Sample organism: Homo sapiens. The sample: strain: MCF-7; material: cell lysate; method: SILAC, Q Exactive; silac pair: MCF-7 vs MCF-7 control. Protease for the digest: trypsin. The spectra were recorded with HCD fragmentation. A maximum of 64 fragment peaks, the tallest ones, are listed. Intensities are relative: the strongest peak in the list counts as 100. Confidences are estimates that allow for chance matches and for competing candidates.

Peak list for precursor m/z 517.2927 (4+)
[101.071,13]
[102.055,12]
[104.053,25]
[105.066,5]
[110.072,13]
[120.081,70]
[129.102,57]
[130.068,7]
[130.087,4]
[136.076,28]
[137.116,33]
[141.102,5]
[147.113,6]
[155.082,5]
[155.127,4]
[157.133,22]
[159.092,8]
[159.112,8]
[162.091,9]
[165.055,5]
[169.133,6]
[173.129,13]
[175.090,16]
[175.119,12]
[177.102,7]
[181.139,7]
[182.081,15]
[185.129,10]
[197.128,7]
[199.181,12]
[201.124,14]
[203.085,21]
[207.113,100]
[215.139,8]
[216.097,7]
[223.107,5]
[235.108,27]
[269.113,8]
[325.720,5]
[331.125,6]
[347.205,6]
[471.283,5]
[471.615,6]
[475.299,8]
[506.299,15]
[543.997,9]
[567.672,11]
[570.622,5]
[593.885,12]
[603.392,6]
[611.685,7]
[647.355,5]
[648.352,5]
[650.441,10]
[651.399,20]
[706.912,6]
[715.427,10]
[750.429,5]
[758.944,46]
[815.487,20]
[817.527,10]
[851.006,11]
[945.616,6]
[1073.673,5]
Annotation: 175.119 -> y1 +R; 347.205 -> y3 +TA; 475.299 -> y4 +K; 603.392 -> y5 +K; 817.527 -> y7 +TI; 945.616 -> y8 +K; 1073.673 -> y9 +Q; 593.885 -> y10++ +I; 651.399 -> y11++ +D; 715.427 -> y12++ +Q; 758.944 -> y13++ +S; 506.299 -> y13+++; 815.487 -> y14++ +L; 543.997 -> y14+++; 851.006 -> y15++ +A; 567.672 -> y15+++; 235.108 -> b2 +SF; 706.912 -> y12-NH3++; 750.429 -> y13-NH3++; 207.113 -> a2; 157.133 -> internal AL-CO; 173.129 -> internal LS-CO; 175.090 -> internal MA-CO; 185.129 -> internal AL; 197.128 -> internal TI-H2O; 201.124 -> internal LS; 203.085 -> internal MA; 215.139 -> internal TI; 216.097 -> internal SQ; 331.125 -> internal SQD; 101.071 -> Imm-Q; 104.053 -> Imm-M; 120.081 -> Imm-F
Leading candidate: SFMALSQDIQKTIKKTAR [99%]
Modified residues: none
Monoisotopic mass: 2065.1354 Da
Intensity explained: 64%
Protein match: Caprin-1 (CAPRIN1, Q14444)
Protein positions: 115-132
Precursor neutral mass: 2065.142 Da
Order not shown by the fragments: S1-F2, T12-I13, T16-A17